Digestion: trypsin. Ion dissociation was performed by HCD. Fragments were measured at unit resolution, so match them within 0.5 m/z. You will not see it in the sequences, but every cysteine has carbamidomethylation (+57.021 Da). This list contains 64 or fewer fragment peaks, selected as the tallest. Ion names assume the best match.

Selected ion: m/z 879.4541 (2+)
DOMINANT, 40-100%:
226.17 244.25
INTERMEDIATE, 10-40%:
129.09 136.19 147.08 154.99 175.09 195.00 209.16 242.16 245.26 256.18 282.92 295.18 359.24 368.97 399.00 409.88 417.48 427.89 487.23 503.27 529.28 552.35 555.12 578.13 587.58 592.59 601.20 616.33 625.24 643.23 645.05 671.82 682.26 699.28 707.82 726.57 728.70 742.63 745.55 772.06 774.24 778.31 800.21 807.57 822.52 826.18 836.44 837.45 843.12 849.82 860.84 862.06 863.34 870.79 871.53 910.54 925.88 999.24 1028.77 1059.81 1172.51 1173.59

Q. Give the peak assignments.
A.
| m/z | ion |
|---|---|
| 147.08 | y1 |
| 244.25 | y2 |
| 359.24 | y3 |
| 699.28 | y6 |
| 800.21 | y7 |
| 154.99 | b2 |
| 1172.51 | b10 |
| 129.09 | y1-H2O |
| 226.17 | y2-H2O |
| 682.26 | y6-NH3 |
| 1173.59 | b10 iso1 |

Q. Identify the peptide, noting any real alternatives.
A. {"GPKTECVWTLQVDPK": 0.99}

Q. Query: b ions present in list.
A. b2 and b10.